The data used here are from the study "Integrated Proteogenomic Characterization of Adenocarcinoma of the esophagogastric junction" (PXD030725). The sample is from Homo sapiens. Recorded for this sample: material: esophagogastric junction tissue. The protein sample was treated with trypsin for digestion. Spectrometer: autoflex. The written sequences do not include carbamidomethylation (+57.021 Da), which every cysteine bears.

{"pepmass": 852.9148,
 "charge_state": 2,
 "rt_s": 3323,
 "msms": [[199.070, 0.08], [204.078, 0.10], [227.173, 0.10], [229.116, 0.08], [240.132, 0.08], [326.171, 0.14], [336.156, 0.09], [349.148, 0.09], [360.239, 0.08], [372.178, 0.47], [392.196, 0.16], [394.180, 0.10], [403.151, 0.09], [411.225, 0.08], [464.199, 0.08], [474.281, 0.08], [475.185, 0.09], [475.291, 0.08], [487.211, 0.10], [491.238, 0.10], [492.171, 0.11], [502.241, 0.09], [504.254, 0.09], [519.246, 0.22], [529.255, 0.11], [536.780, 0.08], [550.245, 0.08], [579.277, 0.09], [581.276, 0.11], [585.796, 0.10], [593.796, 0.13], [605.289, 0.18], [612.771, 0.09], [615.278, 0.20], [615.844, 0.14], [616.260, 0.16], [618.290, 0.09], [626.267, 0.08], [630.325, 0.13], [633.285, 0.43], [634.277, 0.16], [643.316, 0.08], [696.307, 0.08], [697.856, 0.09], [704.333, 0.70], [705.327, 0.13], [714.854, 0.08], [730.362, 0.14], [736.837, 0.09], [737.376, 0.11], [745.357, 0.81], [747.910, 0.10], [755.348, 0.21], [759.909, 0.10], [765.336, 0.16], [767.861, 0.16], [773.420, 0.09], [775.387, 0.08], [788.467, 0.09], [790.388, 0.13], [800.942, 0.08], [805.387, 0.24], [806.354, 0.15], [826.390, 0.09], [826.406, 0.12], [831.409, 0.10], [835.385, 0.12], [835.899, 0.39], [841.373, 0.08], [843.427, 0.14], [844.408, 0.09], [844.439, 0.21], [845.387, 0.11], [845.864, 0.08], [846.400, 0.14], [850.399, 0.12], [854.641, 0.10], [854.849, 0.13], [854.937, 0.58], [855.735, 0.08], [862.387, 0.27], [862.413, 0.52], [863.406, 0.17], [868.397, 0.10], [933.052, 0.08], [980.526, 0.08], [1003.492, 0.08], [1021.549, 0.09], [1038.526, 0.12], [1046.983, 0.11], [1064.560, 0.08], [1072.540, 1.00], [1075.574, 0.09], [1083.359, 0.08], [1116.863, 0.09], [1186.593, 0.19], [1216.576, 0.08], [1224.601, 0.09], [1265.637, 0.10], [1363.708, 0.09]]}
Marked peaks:
392.20 → y3 +NMK
704.33 → y6 +PSQ
805.39 → y7 +T
862.41 → y8 +G
1072.54 → y10 +PL
536.78 → y10 2+
1186.59 → y11 +N
593.80 → y11 2+
372.18 → b3 +EEI
519.25 → b4 +F
633.29 → b5 +N
843.43 → b7 +PL
502.24 → y4-H2O
845.39 → y8-NH3
615.28 → b5-H2O
616.26 → b5-NH3
826.41 → b7-NH3
605.29 → a5
844.41 → precursor-NH3 2+
Candidates, best first:
1. EEIFNPLGTPSQNMK (prob. 99%)
Modifications: none
Precursor mass error: -2.2 ppm
Backbone bonds with an ion: 7 of 14
Protein match: Interferon-induced GTP-binding protein Mx2 (MX2, P20592)
Taxon: Homo sapiens
Measured neutral mass: 1703.815 Da
Order not fixed by the main ion series: E1-I3, P6-L7, P10-Q12, N13-K15